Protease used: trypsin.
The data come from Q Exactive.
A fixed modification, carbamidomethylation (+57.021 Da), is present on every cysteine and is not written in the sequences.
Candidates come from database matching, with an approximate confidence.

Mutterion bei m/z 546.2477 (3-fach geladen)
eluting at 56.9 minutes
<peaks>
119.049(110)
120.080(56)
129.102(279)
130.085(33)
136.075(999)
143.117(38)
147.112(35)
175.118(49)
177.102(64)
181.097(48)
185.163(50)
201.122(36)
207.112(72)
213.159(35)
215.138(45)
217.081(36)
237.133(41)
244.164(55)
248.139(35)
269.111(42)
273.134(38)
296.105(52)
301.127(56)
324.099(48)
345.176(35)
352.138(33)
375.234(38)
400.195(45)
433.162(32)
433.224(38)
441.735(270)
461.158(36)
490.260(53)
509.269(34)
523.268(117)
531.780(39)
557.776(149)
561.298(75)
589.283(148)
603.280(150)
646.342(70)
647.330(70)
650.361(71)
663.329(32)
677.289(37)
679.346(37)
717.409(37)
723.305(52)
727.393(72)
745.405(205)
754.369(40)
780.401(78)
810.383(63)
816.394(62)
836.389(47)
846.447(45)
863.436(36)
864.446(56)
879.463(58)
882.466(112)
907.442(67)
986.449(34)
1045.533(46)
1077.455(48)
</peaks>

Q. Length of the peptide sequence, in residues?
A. The peptide is 13 residues long.

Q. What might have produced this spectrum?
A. KTDTTVVHYCYYS
Posterior probability: 99%

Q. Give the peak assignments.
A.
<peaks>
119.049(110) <unknown>
120.080(56) <unknown>
129.102(279) <unknown>
130.085(33) <unknown>
136.075(999) <imm. Y>
143.117(38) <unknown>
147.112(35) <unknown>
175.118(49) <unknown>
177.102(64) <unknown>
181.097(48) <unknown>
185.163(50) <unknown>
201.122(36) <int. TV>
207.112(72) <unknown>
213.159(35) <unknown>
215.138(45) <unknown>
217.081(36) <int. TD>
237.133(41) <int. VH>
244.164(55) <unknown>
248.139(35) <unknown>
269.111(42) <y2>
273.134(38) <int. HY-CO>
296.105(52) <int. YC-CO>
301.127(56) <int. HY>
324.099(48) <int. YC>
345.176(35) <b3>
352.138(33) <unknown>
375.234(38) <unknown>
400.195(45) <int. VHY>
433.162(32) <unknown>
433.224(38) <b8-NH3^2>
441.735(270) <b8^2>
461.158(36) <int. HYC>
490.260(53) <unknown>
509.269(34) <unknown>
523.268(117) <b9^2>
531.780(39) <unknown>
557.776(149) <unknown>
561.298(75) <unknown>
589.283(148) <unknown>
603.280(150) <b10^2>
646.342(70) <b6>
647.330(70) <unknown>
650.361(71) <unknown>
663.329(32) <unknown>
677.289(37) <unknown>
679.346(37) <unknown>
717.409(37) <a7>
723.305(52) <unknown>
727.393(72) <b7-H2O>
745.405(205) <b7>
754.369(40) <unknown>
780.401(78) <unknown>
810.383(63) <unknown>
816.394(62) <unknown>
836.389(47) <unknown>
846.447(45) <unknown>
863.436(36) <unknown>
864.446(56) <b8-H2O>
879.463(58) <unknown>
882.466(112) <b8>
907.442(67) <unknown>
986.449(34) <unknown>
1045.533(46) <b9>
1077.455(48) <unknown>
</peaks>